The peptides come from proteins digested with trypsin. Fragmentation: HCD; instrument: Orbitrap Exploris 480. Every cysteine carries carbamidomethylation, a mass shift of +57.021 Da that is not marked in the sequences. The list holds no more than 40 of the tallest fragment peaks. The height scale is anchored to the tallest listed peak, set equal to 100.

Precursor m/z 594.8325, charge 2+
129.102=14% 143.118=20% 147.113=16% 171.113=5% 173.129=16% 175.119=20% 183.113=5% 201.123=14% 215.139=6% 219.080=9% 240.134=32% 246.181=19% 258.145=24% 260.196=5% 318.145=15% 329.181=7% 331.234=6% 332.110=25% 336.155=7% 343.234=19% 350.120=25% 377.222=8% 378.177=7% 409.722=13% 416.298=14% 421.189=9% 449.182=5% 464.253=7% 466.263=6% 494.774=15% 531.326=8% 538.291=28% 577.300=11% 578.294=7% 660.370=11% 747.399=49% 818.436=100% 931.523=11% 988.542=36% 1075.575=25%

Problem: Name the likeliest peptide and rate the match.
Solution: LSGIASEDKIR, 0.99

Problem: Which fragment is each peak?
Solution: 818.436 [y(7)] | 747.399 [y(6)] | 988.542 [y(9)] | 240.134 [b(3)-H2O] | 538.291 [y(10)^2] | 332.110 [int. SED] | 1075.575 [y(10)] | 258.145 [b(3)] | 175.119 [y(1)] | 143.118 [int. GI-CO] | 173.129 [a(2)] | 494.774 [y(9)^2] | 416.298 [y(3)] | 201.123 [b(2)] | 409.722 [y(7)^2] | 931.523 [y(8)] | 660.370 [y(5)] | 531.326 [y(4)] | 329.181 [int. SGIA] | 466.263 [y(8)^2] | 171.113 [int. GI] | 183.113 [b(2)-H2O]

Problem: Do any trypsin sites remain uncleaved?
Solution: 1, namely after K9.

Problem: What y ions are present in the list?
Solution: y1, y3, y4, y5, y6, y7, y8, y9 and y10.

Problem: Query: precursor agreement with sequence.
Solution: The theoretical m/z is 594.8328, which gives an error of -0.5 ppm.